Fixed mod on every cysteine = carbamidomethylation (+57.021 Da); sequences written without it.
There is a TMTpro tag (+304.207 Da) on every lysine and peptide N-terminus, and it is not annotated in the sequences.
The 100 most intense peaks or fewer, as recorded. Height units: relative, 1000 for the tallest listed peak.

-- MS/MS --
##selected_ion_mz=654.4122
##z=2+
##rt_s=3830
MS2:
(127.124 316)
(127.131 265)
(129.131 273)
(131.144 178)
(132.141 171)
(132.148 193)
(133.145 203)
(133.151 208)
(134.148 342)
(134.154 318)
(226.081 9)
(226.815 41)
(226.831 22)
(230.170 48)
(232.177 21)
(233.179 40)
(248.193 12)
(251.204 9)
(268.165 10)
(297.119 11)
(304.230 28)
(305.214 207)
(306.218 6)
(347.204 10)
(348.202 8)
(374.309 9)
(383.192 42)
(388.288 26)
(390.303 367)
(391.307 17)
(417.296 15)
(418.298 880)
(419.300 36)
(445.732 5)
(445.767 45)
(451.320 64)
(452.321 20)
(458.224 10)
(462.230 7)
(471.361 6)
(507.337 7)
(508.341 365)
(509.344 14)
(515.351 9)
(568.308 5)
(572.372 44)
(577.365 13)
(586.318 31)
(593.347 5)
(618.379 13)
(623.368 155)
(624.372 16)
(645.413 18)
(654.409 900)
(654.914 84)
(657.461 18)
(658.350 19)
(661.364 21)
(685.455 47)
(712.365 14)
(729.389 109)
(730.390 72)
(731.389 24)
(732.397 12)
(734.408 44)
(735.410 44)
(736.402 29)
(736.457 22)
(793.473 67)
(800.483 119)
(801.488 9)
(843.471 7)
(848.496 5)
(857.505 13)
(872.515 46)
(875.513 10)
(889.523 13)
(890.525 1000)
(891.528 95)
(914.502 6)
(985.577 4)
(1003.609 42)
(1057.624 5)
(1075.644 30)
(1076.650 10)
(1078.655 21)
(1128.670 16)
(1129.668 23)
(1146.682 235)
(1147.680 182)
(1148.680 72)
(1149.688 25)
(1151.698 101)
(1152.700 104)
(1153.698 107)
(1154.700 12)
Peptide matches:
1. LPGIDGK, very strong
Modifications: only the fixed ones; Formula: C47[13C]14H104N10[15N]4O16; Theoretical neutral mass: 1306.8106 Da; Share of listed intensity explained: 80%; Protein match: Tryptophan--tRNA ligase (trpS, Q6MQG1); Position in protein: 188-194; Taxon: Bdellovibrio bacteriovorus; Order taken from the database: none
Identified fragments: 451.320: y1+, 508.341: y2+, 623.368: y3+, 736.457: y4+, 793.473: y5+, 890.525: y6+, 445.767: y6++, 418.298: b1+, 515.351: b2+, 572.372: b3+, 685.455: b4+, 800.483: b5+, 857.505: b6+, 872.515: y6-H2O+, 390.303: a1+, 657.461: a4+, 645.413: precursor-H2O++, 654.409: precursor++, 268.165: int(PGI), 383.192: int(PGID), 305.214: cleaved tag, 127.124: reporter ion, 127.131: reporter ion, 129.131: reporter ion, 131.144: reporter ion, 132.141: reporter ion, 132.148: reporter ion, 133.145: reporter ion, 133.151: reporter ion, 134.148: reporter ion, 134.154: reporter ion, 306.218: cleaved tag 13C, 391.307: a1+ 13C, 419.300: b1+ 13C, 452.321: y1+ 13C, 509.344: y2+ 13C, 624.372: y3+ 13C, 654.914: precursor++ 13C, 801.488: b5+ 13C, 891.528: y6+ 13C

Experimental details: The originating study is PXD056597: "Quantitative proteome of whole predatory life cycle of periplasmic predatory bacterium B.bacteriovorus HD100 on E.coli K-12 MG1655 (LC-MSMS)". Sample species: Bdellovibrio bacteriovorus HD100. Cell pellets boiled in SDS/DTT, SP3 cleanup, trypsin digestion, TMTpro 18-plex labelling with pooled reference, high-pH reversed-phase prefractionation into 9 pools, nano-LC C18 DDA on Orbitrap with HCD. Conditions of this sample: strain: HD100 and K-12 MG1655; material: cell pellet; genotype: wild type; medium: Ca/HEPES buffer. The digest was prepared with trypsin. For these measurements the instrument was Orbitrap Fusion Lumos.